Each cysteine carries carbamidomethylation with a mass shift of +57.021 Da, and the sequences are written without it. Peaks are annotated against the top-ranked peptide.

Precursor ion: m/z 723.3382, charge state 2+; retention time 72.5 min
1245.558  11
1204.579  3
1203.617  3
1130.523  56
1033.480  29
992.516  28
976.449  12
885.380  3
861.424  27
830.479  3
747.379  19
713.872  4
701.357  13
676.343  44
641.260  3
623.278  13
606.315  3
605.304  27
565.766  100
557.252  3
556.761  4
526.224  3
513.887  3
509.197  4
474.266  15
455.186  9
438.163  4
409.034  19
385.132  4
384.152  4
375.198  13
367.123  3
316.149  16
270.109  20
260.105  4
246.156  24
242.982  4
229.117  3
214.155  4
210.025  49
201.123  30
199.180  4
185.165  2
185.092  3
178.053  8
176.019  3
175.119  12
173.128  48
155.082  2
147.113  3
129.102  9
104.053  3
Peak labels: y11++ = 565.766 | y11 = 1130.523 | a2 = 173.128 | y6 = 676.343 | b2 = 201.123 | y5 = 605.304 | y8 = 861.424 | y2 = 246.156 | int DPG = 270.109 | y7 = 747.379 | b3 = 316.149 | y4 = 474.266 | y3 = 375.198 | y12++ = 623.278 | y1 = 175.119 | y9 = 976.449 | y12 = 1245.558 | int PGDNA = 455.186 | int PGDN = 384.152 | int DPGD = 385.132 | y11-H2O++ = 556.761 | int PGDNAA = 526.224 | y11-NH3++ = 557.252 | int LD = 229.117 | immonium M = 104.053 | int PG = 155.082
Hits:
1. SLDPGDNAAMVEAR - 99%
Chemical formula: C58H96N18O23S
Calculated mass: 1444.6616 Da
Mass error: +0.1 ppm
Share of listed intensity explained: 71%
Bond coverage: 11 of 13
Protein: rRNA methyltransferase (rrmA, Q9I4H6)
Location: 44-57
Taxon: Pseudomonas aeruginosa
Order not fixed by the main ion series: S1-L2, P4-G5

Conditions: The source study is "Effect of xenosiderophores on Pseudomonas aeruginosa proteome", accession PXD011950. The sample originates from Pseudomonas aeruginosa PAO1. The sample: strain: PAO1; material: cell lysate; medium: iron-starvation medium. Protease for the digest: trypsin. The peptides were measured on Q Exactive.